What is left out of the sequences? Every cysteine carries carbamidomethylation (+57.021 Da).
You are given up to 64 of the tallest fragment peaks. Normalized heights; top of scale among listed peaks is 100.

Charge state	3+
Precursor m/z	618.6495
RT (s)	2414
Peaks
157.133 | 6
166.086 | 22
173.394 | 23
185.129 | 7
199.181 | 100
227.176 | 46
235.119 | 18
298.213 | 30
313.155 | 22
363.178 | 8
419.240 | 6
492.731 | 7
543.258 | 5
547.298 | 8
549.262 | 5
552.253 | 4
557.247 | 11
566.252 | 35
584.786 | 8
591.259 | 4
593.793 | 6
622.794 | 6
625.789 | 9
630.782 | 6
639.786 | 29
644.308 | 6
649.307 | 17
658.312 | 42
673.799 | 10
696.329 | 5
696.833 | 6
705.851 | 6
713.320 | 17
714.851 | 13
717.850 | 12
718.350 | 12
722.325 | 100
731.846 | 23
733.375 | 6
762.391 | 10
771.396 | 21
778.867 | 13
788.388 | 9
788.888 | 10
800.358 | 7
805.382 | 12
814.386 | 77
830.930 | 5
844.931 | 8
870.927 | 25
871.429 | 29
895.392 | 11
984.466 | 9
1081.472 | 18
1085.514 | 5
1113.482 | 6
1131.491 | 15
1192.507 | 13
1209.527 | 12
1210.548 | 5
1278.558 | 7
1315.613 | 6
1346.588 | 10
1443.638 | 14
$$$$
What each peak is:
157.133,internal LA-CO
166.086,y1
185.129,internal LA
199.181,a2
227.176,b2
235.119,internal PH
298.213,b3
313.155,y2
363.178,internal PHQ
419.240,internal ALPH
543.258,y14 3+
673.799,y11 2+
713.320,y12-H2O 2+
722.325,y12 2+
762.391,b14-H2O 2+
771.396,b14 2+
778.867,y13 2+
805.382,y14-H2O 2+
814.386,y14 2+
844.931,b15 2+
870.927,y15 2+
871.429,y15 2+ isotope
895.392,y8
1081.472,y9
1192.507,y10-NH3
1209.527,y10
1346.588,y11
1443.638,y12
Leading candidate: LLALPHQWGGHTTEFF - 0.99
Molecular formula: C89H124N22O22
Precursor error: +0.3 ppm
Share of listed intensity explained: 63%
Backbone bonds with an ion: 10 of 15
From protein: Heavy metal-binding domain-containing protein (FEAC_28580, A0A0D8FQK1)
Protein's organism: Ferrimicrobium acidiphilum
Precursor neutral mass: 1852.927 Da
Residues the ladder does not order: G9-E14

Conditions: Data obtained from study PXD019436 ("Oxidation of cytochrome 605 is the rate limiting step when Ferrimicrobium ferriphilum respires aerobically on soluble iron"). The sample was prepared from Ferrimicrobium acidiphilum DSM 19497. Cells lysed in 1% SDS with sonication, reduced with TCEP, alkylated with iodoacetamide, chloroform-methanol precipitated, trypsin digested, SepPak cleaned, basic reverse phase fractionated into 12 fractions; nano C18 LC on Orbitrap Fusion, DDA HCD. Conditions of this sample: run type: fraction series; strain: DSM 19497; material: cells; fraction: basic reverse phase fraction 04. Digest: trypsin. Fragmentation: HCD; instrument: Orbitrap Fusion.